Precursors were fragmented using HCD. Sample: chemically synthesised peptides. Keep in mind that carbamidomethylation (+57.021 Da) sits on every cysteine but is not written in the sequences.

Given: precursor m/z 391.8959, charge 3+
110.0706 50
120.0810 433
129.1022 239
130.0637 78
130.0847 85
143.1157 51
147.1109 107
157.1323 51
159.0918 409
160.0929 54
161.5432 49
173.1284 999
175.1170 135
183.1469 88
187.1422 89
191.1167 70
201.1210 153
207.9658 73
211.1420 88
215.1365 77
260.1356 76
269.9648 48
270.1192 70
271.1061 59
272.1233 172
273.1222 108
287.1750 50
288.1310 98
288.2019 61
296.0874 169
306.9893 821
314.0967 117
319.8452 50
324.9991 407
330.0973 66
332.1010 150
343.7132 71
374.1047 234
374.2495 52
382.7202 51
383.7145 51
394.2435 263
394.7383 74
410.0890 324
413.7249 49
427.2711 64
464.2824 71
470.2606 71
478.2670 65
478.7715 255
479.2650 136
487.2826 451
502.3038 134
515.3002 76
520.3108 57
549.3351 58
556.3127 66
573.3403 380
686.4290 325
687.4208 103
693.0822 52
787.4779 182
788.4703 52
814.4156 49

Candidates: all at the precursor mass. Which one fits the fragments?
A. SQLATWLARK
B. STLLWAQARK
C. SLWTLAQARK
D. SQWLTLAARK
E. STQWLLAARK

Result: C, SLWTLAQARK. Matched b and y ions stand at 2 for A, 5 for B, 11 for C, 2 for D and 2 for E.

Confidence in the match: 0.99
Peak assignments: 173.1284 is a2, 487.2826 is y8++, 159.0918 is imm(W), 573.3403 is y5, 686.4290 is y6, 394.2435 is y7++, 478.7715 is y8-NH3++, 129.1022 is y1-H2O, 787.4779 is y7, 201.1210 is b2, 502.3038 is y4, 147.1109 is y1, 288.1310 is WT internal, 187.1422 is TL-CO internal, 130.0847 is y1-NH3, 215.1365 is TL internal, 260.1356 is WT-CO internal, 343.7132 is y6++, 556.3127 is y5-NH3, 478.2670 is y8-H2O++, 160.0929 is imm(W) M+1, 374.2495 is y3, 287.1750 is y5++